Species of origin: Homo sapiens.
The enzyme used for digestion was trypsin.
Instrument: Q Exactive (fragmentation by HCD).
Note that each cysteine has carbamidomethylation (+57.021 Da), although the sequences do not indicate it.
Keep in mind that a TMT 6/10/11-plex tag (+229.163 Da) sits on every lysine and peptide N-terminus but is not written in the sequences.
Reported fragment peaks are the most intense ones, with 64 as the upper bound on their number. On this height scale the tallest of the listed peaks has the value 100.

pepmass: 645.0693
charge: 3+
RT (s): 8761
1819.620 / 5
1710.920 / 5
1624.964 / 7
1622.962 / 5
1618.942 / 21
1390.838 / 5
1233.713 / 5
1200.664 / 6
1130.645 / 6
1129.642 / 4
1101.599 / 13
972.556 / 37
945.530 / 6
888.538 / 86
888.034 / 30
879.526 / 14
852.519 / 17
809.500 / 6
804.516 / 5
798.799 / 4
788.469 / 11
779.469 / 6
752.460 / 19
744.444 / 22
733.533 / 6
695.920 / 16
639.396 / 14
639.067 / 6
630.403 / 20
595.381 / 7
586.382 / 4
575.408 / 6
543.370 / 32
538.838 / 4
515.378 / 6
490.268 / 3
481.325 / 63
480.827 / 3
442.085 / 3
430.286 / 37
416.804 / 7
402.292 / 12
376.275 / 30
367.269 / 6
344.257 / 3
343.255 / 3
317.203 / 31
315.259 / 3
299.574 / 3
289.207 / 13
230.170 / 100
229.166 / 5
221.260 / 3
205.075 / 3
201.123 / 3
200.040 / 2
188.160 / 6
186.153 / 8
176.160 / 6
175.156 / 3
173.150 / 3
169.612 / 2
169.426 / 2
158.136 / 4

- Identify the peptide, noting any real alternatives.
  SLLSNLDEVKK 99%

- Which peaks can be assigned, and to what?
  201.12  internal LS
230.17  whole tag
289.21  a1
317.20  b1
367.27  y2++
376.28  y1
402.29  a2
416.80  y3++
430.29  b2
481.33  y4++
515.38  a3
538.84  y5++
543.37  b3
586.38  y6-H2O++
595.38  y6++
630.40  b4
639.07  parent-H2O+++
639.40  parent-NH3+++
695.92  y8++
733.53  y2
744.44  b5
752.46  y9++
779.47  b10++
972.56  b7
1101.60  b8
1200.66  b9
1390.84  y8

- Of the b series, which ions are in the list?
  b1, b2, b3, b4, b5, b7, b8, b9 and b10.

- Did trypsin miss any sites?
  Yes; the enzyme missed 1, after K10.

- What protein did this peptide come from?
  Programmed cell death 6-interacting protein (PDCD6IP, Q8WUM4), residues 554 to 564.